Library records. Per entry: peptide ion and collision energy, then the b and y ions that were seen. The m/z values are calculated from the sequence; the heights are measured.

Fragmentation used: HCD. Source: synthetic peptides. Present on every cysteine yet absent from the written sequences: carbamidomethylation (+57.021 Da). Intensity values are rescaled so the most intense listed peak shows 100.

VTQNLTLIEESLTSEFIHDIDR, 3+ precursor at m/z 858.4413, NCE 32
ion 175.119: 80 y1, ion 201.123: 35 b2, ion 403.230: 44 y3, ion 518.257: 48 y4, ion 655.316: 51 y5, ion 673.341: 24 y11++
ion 768.400: 29 y6, ion 845.900: 35 y14++, ion 902.442: 46 y15++, ion 1044.511: 26 y8, ion 1131.543: 61 y9, ion 1142.589: 42 b20++
ion 1232.591: 100 y10, ion 1345.675: 33 y11, ion 1432.707: 34 y12, ion 1561.749: 24 y13, ion 1690.792: 30 y14

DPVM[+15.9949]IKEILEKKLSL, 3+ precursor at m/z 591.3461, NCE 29
ion 132.102: 22 y1, ion 213.087: 31 b2, ion 219.134: 25 y2, ion 294.708: 5 y5++, ion 312.155: 24 b3, ion 332.218: 3 y3
ion 359.229: 6 y6++, ion 415.210: 11 b7++, ion 415.771: 24 y7++, ion 459.191: 19 b4, ion 460.313: 12 y4, ion 471.752: 14 b8++
ion 472.313: 39 y8++, ion 528.294: 6 b9++, ion 536.834: 8 y9++, ion 572.275: 11 b5, ion 588.408: 25 y5, ion 600.882: 23 y10++
ion 657.424: 38 y11++, ion 700.370: 5 b6, ion 717.451: 45 y6, ion 720.910: 9 b12++, ion 730.941: 100 y12++, ion 777.452: 15 b13++
ion 780.476: 60 y13++, ion 820.968: 10 b14++, ion 829.412: 29 b7, ion 830.535: 28 y7, ion 942.496: 16 b8, ion 1072.661: 4 y9
ion 1184.623: 2 b10

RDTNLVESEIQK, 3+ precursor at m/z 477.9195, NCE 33
ion 147.113: 6 y1, ion 244.117: 2 b4++, ion 272.135: 2 b2, ion 275.171: 15 y2, ion 300.659: 2 b5++, ion 302.669: 1 y5++
ion 350.193: 1 b6++, ion 373.183: 5 b3, ion 388.255: 11 y3, ion 416.724: 1 y7++, ion 458.230: 1 b8++, ion 487.226: 92 b4
ion 517.298: 4 y4, ion 530.288: 1 y9++, ion 600.310: 100 b5, ion 604.330: 20 y5, ion 643.323: 1 b11++, ion 699.378: 9 b6
ion 733.373: 50 y6, ion 828.421: 2 b7, ion 832.441: 9 y7, ion 915.453: 1 b8, ion 945.525: 1 y8, ion 1044.496: 1 b9

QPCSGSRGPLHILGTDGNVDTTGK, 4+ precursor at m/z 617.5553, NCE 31
ion 147.113: 23 y1, ion 204.134: 27 y2, ion 226.119: 16 b2, ion 305.182: 20 y3, ion 310.666: 5 y6++, ion 406.230: 47 y4
ion 521.257: 100 y5, ion 589.280: 20 b11++, ion 589.288: 20 y12++, ion 617.662: 71 y18+++, ion 620.325: 44 y6, ion 665.680: 17 y20+++
ion 694.691: 5 y21+++, ion 734.368: 21 y7, ion 748.034: 9 y22+++, ion 791.389: 31 y8, ion 906.416: 18 y9, ion 1064.485: 33 y11
ion 1177.553: 17 b11, ion 1177.570: 17 y12

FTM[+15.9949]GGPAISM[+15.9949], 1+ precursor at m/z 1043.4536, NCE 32
ion 166.053: 30 y1, ion 249.123: 7 b2, ion 253.085: 57 y2, ion 366.169: 57 y3, ion 396.159: 11 b3, ion 453.180: 14 b4
ion 510.202: 29 b5, ion 534.259: 100 y5, ion 591.281: 16 y6, ion 607.254: 7 b6, ion 648.302: 13 y7, ion 678.292: 56 b7
ion 791.376: 12 b8